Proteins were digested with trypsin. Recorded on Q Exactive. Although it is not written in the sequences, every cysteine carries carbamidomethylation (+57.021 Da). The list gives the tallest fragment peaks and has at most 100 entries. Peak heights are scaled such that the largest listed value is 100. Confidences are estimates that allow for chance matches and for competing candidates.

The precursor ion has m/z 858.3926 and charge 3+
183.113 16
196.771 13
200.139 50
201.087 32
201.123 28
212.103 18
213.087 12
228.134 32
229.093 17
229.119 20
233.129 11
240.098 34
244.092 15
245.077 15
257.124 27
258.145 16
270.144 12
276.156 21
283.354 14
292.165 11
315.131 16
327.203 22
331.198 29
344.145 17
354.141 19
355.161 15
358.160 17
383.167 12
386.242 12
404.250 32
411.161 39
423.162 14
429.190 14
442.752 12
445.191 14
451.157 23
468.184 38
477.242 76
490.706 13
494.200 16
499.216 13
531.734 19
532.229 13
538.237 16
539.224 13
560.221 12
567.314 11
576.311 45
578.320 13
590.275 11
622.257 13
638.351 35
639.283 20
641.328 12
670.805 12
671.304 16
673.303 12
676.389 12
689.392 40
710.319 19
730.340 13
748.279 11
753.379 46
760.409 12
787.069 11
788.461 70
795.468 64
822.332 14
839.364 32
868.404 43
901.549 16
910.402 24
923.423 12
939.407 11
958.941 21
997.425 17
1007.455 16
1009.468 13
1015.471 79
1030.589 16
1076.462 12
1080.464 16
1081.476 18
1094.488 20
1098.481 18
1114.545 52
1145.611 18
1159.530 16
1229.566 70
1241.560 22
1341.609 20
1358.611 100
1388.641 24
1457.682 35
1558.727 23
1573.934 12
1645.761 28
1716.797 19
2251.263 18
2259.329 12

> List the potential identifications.
QQNGGATAEASTVEDVFDDAYKEK, 99%

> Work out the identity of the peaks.
int TV-H2O 183.113, int AE 201.087, int TV 201.123, int NGG 229.093, int VE 229.119, b(2)-NH3 240.098, int ED 245.077, b(2) 257.124, y(2)-H2O 258.145, y(2) 276.156, int YK 292.165, int VED 344.145, b(3)-NH3 354.141, y(3)-H2O 386.242, y(3) 404.250, b(4)-NH3 411.161, int TVED 445.191, b(5)-NH3 468.184, b(6)-H2O 538.237, b(6)-NH3 539.224, y(4) 567.314, y(5) 638.351, b(7)-H2O 639.283, y(11)-H2O^2+ 670.805, y(11)-H2O^2+ isotope 671.304, b(8)-H2O 710.319, y(6) 753.379, b(9)-H2O 839.364, y(7) 868.404, b(10)-H2O 910.402, y(16)^2+ 923.423, y(17)^2+ 958.941, b(11)-H2O 997.425, y(18)^2+ 1009.468, y(8) 1015.471, b(12)-H2O 1098.481, y(9) 1114.545, y(10) 1229.566, y(11) 1358.611, y(12) 1457.682, y(14) 1645.761, y(15) 1716.797

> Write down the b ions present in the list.
b2.

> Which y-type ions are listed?
y2, y3, y4, y5, y6, y7, y8, y9, y10, y11, y12, y14, y15, y16, y17 and y18.